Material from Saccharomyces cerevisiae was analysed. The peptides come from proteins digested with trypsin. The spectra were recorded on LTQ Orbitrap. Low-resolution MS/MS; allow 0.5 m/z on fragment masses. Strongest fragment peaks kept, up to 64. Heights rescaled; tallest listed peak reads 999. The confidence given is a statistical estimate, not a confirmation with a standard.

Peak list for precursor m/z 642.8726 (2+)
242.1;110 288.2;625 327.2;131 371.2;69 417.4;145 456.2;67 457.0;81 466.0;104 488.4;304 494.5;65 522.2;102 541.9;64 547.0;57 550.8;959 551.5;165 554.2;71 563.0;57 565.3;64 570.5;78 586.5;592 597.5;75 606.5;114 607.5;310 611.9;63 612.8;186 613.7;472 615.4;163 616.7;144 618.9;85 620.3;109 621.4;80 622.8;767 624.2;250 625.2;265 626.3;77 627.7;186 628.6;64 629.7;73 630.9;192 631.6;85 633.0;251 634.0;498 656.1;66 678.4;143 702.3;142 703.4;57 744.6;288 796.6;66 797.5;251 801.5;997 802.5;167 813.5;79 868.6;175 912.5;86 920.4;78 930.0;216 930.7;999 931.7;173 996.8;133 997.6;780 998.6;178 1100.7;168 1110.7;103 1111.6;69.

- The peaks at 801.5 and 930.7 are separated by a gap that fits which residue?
  A gap of 129.2 fits glutamate (E), residue mass 129.0.

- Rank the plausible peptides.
  IAGIEGHLAEIR[Label:13C(6)]
Confidence: 99%

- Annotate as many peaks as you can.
  494.5 -> y(4), 607.5 -> y(5), 744.6 -> y(6), 801.5 -> y(7), 930.7 -> y(8), 466.0 -> y(8) 2+, 1100.7 -> y(10), 550.8 -> y(10) 2+, 586.5 -> y(11) 2+, 242.1 -> b(3), 678.4 -> b(7), 912.5 -> y(8)-H2O, 541.9 -> y(10)-H2O 2+, 327.2 -> a(4), 456.2 -> a(5), 634.0 -> parent-H2O 2+, 802.5 -> y(7) isotope, 931.7 -> y(8) isotope

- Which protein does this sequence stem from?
  Mediator of RNA polymerase II transcription subunit 20 (SRB2, P34162), residues 167 to 178.

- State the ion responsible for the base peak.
  The peak at m/z 930.7 is the ion y(8), which here means the last 8 residues (EGHLAEIR), charge 1+.

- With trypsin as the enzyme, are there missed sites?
  No missed sites.